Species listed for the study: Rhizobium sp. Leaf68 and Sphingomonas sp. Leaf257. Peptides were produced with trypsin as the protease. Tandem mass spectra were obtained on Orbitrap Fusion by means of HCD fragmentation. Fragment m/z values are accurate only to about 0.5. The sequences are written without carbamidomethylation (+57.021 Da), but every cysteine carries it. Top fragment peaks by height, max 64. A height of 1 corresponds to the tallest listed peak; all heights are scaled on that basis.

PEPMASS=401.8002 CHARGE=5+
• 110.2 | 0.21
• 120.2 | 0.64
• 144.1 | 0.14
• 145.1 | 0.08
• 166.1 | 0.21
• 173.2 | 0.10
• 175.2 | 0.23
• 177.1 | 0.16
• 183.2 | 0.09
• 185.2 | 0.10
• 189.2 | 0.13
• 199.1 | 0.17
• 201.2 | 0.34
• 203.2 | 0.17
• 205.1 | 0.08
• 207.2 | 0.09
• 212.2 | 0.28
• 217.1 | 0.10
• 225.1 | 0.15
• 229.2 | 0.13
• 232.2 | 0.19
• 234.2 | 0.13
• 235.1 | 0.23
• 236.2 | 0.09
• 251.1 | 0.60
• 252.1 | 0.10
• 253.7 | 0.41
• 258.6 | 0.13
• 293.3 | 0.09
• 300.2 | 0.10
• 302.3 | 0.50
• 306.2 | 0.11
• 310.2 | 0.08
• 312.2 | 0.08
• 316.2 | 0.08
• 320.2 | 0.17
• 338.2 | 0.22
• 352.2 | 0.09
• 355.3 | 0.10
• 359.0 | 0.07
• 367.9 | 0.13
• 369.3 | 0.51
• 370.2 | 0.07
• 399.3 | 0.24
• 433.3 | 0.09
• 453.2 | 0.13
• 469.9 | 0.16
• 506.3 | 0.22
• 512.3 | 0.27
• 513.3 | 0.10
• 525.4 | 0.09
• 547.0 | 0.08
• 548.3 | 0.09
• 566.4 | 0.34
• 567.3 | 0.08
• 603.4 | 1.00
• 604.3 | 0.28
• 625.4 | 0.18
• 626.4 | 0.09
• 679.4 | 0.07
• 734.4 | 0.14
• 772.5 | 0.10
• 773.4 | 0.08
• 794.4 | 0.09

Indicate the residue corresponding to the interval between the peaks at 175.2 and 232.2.
Taking the difference yields 57.0, in agreement with glycine (G), residue mass 57.0.

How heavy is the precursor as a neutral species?
(m/z − 1.00728) × 5 = 2003.965 Da.

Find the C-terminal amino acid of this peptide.
Arginine, R.

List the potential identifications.
1. IHSIDIDTATGFMPHHGR (almost certain)

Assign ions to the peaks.
Imm-H (110.2); Imm-F (120.2); y1 (175.2); y2 (232.2); b2 (251.1); y4^2 (253.7); y5^2 (302.3); a3 (310.2); b3-H2O (320.2); b3 (338.2); y3-NH3 (352.2); y6^2 (367.9); y3 (369.3); y3 iso1 (370.2); b4-H2O (433.3); y8^2 (469.9); y4 (506.3); b10-H2O^2 (525.4); b5-H2O (548.3); b5 (566.4); b5 iso1 (567.3); y5 (603.4); y5 iso1 (604.3); b6 (679.4); y6 (734.4); b7 (794.4)